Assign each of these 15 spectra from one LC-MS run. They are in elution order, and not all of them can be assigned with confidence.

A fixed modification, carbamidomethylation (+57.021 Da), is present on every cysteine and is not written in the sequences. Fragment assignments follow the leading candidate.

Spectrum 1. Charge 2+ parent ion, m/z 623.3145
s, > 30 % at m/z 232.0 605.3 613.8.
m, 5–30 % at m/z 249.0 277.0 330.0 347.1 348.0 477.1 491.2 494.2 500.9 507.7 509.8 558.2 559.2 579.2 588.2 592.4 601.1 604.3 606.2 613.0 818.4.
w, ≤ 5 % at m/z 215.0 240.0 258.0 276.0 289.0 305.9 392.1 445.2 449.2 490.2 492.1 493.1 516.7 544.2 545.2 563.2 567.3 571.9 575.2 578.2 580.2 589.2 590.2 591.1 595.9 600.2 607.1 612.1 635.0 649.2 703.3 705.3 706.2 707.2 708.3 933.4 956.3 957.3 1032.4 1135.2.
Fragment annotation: no assignments
Rank 1: no confident match

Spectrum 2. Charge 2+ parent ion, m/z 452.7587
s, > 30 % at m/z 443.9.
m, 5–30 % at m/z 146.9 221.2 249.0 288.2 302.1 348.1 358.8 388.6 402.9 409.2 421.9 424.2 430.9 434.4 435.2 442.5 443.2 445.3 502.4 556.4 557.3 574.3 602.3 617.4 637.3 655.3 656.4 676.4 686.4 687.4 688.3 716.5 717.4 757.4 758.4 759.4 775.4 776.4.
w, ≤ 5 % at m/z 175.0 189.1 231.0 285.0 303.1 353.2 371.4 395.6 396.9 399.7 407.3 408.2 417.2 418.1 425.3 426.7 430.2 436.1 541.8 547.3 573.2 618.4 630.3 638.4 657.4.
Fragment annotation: no assignments
Rank 1: no reliable match

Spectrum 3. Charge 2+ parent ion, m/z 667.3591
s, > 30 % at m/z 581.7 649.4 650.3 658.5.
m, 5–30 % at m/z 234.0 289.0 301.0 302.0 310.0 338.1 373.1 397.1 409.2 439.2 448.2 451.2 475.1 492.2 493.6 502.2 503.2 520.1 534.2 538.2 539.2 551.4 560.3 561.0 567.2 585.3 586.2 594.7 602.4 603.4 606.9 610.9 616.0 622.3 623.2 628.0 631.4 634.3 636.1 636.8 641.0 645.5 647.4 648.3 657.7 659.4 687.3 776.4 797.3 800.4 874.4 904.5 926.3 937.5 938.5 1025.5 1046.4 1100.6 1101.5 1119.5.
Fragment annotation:
234.0 → y2
397.1 → y3
534.2 → y4
647.4 → y5
776.4 → y6
904.5 → y7
1119.5 → y9
560.3 → y9++
610.9 → y10++
687.3 → b6
800.4 → b7
937.5 → b8
1100.6 → b9
658.5 → prec-H2O++
938.5 → b8 isotope
Rank 1: LTTNKEIHYSK, 99%

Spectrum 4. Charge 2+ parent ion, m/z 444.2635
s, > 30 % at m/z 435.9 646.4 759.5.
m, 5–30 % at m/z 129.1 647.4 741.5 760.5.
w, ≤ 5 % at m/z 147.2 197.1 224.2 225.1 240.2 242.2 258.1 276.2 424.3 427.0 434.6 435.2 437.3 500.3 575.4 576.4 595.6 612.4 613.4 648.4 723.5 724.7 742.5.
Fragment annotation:
147.2 → y1
276.2 → y2
575.4 → y5
646.4 → y6
759.5 → y7
242.2 → b2
612.4 → b6
741.5 → b7
129.1 → y1-H2O
258.1 → y2-H2O
225.1 → b2-NH3
424.3 → b4-H2O
723.5 → b7-H2O
435.2 → prec-H2O++
576.4 → y5 isotope
613.4 → b6 isotope
647.4 → y6 isotope
760.5 → y7 isotope
Rank 1: KLAEGIEK, 95%

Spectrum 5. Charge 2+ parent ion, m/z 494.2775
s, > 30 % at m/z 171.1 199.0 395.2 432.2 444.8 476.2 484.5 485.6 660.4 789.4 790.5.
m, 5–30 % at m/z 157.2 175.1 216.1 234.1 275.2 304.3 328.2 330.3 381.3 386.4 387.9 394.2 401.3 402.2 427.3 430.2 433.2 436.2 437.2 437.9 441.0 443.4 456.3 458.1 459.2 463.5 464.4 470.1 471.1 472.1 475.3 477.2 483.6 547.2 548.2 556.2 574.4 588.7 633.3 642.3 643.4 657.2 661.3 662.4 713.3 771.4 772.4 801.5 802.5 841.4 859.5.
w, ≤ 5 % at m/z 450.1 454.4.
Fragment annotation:
432.2 → y3
547.2 → y4
660.4 → y5
789.4 → y6
395.2 → y6++
444.8 → y7++
199.0 → b2
328.2 → b3
556.2 → b5
841.4 → b7
642.3 → y5-H2O
771.4 → y6-H2O
171.1 → a2
433.2 → y3 isotope
548.2 → y4 isotope
772.4 → y6-H2O isotope
790.5 → y6 isotope
Rank 1: VVELDREK, 95%

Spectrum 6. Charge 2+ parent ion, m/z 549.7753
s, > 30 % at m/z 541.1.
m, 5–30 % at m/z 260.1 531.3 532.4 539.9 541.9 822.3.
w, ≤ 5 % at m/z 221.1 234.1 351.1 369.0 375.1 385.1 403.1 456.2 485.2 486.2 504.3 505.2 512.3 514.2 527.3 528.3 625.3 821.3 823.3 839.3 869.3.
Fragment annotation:
260.1 → y2
512.3 → y4
839.3 → b7
821.3 → b7-H2O
822.3 → b7-NH3
541.1 → prec-H2O++
823.3 → b7-NH3 isotope
Rank 1: QTEDIHDIK, 98%

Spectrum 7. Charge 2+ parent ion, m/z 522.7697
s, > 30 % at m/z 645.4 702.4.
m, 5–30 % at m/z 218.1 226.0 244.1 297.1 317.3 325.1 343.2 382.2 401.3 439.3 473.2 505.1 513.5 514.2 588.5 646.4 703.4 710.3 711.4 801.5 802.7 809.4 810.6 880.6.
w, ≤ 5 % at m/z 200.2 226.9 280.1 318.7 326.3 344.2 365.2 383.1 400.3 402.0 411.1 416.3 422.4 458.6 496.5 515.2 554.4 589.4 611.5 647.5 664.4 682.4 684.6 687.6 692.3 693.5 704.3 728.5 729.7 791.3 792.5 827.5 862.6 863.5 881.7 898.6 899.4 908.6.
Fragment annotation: no assignments
Rank 1: unidentified

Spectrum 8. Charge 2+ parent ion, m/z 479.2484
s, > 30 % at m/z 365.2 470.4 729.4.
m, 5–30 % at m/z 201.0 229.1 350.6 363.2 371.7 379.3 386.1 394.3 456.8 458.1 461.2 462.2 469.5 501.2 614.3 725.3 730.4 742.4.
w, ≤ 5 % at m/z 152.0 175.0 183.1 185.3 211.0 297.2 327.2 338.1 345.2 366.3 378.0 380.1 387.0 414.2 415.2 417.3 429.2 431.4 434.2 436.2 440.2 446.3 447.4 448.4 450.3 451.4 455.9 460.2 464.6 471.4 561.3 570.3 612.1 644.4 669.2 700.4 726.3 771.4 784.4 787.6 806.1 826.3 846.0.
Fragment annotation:
446.3 → y4
561.3 → y5
729.4 → y7
365.2 → y7++
429.2 → y4-NH3
614.3 → y6-H2O
211.0 → b2-H2O
379.3 → b4-H2O
201.0 → a2
470.4 → prec-H2O++
730.4 → y7 isotope
Rank 1: EVPADAEVK, 40%; or another sequence or form, 60%

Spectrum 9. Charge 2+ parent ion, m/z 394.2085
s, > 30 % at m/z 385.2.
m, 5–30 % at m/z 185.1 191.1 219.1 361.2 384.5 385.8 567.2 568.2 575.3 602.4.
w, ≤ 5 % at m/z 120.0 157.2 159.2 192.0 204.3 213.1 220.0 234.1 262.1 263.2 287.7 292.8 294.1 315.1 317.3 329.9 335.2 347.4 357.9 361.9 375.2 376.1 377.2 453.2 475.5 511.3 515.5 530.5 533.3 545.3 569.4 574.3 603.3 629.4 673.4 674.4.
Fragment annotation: no assignments
Rank 1: no reliable match

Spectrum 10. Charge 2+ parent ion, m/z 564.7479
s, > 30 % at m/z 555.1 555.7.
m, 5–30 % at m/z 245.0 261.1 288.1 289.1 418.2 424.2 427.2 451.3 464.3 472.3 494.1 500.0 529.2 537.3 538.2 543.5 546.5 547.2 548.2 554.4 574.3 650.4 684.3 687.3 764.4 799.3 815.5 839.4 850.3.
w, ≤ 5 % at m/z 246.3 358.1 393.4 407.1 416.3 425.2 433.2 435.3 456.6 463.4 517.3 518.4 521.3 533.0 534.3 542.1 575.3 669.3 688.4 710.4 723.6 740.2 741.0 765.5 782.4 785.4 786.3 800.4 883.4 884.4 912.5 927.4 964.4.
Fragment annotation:
261.1 → y2
424.2 → y3
555.1 → y4
684.3 → y5
799.3 → y6
912.5 → y7
574.3 → b5
538.2 → y4-NH3
782.4 → y6-NH3
427.2 → b4-H2O
687.3 → b6-H2O
850.3 → b7-H2O
964.4 → b8-H2O
555.7 → prec-H2O++
425.2 → y3 isotope
575.3 → b5 isotope
688.4 → b6-H2O isotope
800.4 → y6 isotope
Rank 1: ESLDEMYNK, 99%

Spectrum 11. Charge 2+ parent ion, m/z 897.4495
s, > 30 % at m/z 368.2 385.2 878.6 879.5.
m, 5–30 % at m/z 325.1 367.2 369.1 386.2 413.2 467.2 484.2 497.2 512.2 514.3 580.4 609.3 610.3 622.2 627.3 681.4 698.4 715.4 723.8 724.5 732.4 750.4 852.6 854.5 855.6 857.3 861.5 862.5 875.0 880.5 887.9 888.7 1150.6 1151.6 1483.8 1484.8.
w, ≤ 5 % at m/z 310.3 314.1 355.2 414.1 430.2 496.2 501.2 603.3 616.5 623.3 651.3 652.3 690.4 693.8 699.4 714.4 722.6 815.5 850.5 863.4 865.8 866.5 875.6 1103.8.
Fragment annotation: no assignments
Rank 1: unknown

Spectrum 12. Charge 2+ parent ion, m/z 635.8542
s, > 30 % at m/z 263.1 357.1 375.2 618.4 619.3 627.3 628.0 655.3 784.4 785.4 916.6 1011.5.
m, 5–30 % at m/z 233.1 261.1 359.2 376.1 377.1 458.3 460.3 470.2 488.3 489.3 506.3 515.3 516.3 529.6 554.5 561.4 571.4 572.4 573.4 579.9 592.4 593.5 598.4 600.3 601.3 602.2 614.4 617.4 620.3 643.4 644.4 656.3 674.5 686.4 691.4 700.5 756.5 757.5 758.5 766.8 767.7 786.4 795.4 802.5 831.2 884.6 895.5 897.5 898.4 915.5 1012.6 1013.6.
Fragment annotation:
357.1 → y3
458.3 → y4
572.4 → y5
643.4 → y6
756.5 → y7
515.3 → b5
1011.5 → b10
795.4 → b8-H2O
897.5 → b9-NH3
627.3 → prec-H2O++
898.4 → b9-NH3 isotope
1012.6 → b10 isotope
Rank 1: GSEQILANTPLK, 60%; or another sequence or form, 40%

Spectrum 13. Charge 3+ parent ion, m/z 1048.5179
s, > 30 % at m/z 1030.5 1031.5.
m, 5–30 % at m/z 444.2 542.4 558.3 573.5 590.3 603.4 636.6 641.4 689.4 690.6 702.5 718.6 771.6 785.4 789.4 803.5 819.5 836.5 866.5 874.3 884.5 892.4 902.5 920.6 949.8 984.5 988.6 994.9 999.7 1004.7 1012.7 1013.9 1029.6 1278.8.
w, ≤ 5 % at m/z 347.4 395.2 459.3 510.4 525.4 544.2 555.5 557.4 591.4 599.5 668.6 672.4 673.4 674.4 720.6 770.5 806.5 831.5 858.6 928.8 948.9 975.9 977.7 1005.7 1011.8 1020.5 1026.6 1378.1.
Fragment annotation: no assignments
Rank 1: unassigned

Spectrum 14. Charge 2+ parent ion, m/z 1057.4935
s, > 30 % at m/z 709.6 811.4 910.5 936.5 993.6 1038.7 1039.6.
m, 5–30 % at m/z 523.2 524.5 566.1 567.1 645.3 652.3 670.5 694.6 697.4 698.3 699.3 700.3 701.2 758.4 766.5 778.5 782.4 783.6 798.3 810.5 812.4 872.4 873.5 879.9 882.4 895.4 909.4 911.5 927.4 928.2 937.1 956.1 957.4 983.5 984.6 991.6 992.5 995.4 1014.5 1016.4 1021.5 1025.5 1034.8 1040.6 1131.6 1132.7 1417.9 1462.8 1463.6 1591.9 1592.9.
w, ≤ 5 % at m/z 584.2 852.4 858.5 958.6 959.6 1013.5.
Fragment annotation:
523.2 → y4
652.3 → y5
852.4 → y7
983.5 → y8
709.6 → y11++
879.9 → y14++
936.5 → y15++
697.4 → b6
1016.4 → b8
1131.6 → b9
1462.8 → b12
984.6 → y8 isotope
1132.7 → b9 isotope
1463.6 → b12 isotope
Rank 1: IEIPEDYRDMAEEYRGK, 95%

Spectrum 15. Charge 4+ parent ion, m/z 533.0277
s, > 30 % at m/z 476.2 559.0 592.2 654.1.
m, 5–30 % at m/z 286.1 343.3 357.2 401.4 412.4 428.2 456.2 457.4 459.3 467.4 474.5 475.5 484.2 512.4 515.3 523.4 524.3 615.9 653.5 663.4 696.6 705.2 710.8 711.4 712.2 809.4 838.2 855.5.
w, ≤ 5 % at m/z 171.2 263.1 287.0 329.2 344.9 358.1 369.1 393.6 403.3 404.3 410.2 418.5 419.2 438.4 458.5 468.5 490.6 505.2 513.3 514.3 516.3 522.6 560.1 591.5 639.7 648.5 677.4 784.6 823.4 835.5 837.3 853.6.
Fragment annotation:
459.3 → y4
476.2 → y8++
474.5 → y13+++
559.0 → y16+++
171.2 → b2
286.1 → b3
357.2 → b4
456.2 → b5
663.4 → b14++
412.4 → y11-H2O+++
457.4 → b5 isotope
Rank 1: GIDAVGPVPADSVFHHALNGR, 85%; or another sequence or form, 15%

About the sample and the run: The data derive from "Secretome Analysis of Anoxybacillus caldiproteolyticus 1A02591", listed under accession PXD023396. This sample is of Thermaerobacillus caldiproteolyticus origin. Experimental condition: strain: 1A02591; material: culture supernatant (secretome); medium: casein medium (0.3% casein, 0.2% yeast extract, artificial seawater, pH 7.5); time: 12 h growth at 55°C; extract: TCA/acetone precipitated proteins, trypsin digest; genome: JAEILW000000000. Digestion enzyme: trypsin. Spectra were recorded on LTQ Orbitrap Elite using CID fragmentation. MS2 resolution: low (0.5 m/z tolerance).